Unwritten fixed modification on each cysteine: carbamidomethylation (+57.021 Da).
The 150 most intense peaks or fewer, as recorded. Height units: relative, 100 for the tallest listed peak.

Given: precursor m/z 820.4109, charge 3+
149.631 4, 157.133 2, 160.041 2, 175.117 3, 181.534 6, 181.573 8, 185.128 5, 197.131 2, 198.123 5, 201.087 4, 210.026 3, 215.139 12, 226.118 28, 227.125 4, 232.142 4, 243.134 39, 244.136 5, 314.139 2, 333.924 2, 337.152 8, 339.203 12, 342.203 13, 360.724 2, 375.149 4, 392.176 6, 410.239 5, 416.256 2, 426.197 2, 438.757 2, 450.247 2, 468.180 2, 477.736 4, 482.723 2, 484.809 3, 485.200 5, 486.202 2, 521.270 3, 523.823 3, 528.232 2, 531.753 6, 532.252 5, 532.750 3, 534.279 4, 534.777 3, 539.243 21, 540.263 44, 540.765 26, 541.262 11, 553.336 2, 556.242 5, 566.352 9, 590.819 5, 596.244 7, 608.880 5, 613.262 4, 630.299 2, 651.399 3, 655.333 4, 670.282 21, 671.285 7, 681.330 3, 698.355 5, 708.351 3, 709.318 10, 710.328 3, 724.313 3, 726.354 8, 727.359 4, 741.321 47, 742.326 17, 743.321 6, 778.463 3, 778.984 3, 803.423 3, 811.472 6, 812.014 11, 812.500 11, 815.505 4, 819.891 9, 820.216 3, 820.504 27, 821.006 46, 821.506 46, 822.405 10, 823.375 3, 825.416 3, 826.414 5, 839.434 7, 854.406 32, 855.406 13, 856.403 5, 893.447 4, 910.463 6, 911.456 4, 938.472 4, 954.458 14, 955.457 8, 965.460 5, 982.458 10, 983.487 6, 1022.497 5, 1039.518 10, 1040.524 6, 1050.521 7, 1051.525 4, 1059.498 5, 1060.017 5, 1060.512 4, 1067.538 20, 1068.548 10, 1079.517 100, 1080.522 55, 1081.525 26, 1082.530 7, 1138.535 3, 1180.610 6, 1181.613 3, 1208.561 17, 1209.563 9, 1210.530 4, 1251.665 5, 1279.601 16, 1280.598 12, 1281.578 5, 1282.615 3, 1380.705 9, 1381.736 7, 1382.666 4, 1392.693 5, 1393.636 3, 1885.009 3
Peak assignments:
LA-CO internal	157.133
y1+	175.117
LA internal	185.128
VP internal	197.131
PQ-CO internal	198.123
AE internal	201.087
a2+	215.139
PQ internal	226.118
y2+	232.142
b2+	243.134
b2+ 13C	244.136
PTD internal	314.139
PQI internal	339.203
b3+	342.203
y3-NH3+	375.149
y3+	392.176
PQIA internal	410.239
PTDGN internal	485.200
PTDGN internal 13C	486.202
y9-NH3++	531.753
y9-NH3++ 13C	532.252
y9-NH3++ 13C2	532.750
y4+	539.243
y9++	540.263
y9++ 13C	540.765
y9++ 13C2	541.262
PTDGNA internal	556.242
b6+	655.333
y5+	670.282
y5+ 13C	671.285
y6+	741.321
y6+ 13C	742.326
y7+	854.406
y7+ 13C	855.406
y7+ 13C2	856.403
b10+	954.458
b10+ 13C	955.457
y8+	982.458
b11-NH3+	1050.521
b11-NH3+ 13C	1051.525
b11+	1067.538
b11+ 13C	1068.548
y9+	1079.517
y9+ 13C	1080.522
y9+ 13C2	1081.525
y9+ 13C3	1082.530
y10+	1208.561
y10+ 13C	1209.563
b13+	1251.665
y11+	1279.601
y11+ 13C	1280.598
b14+	1380.705
y12+	1392.693
Peptide matches:
  LEVPTDGNAGLLAEPQIAMFCGR, very high, 99%
Modifications: only the fixed ones
Formula: C106H171N29O34S2
Precursor mass error: +5.0 ppm
Intensity explained: 62%
Bond coverage: 16 of 22
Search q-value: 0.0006
Source protein: Amyloid-beta precursor protein (APP, P05067)
Location: 18-40
Taxon: Homo sapiens
Specificity: one end was not made by the enzyme

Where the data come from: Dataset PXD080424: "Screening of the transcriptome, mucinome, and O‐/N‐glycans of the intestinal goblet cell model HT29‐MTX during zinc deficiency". Sample species: Homo sapiens. Proteins were proteolysed with trypsin. The fragmentation method was HCD, and the measurements were made on Orbitrap Eclipse.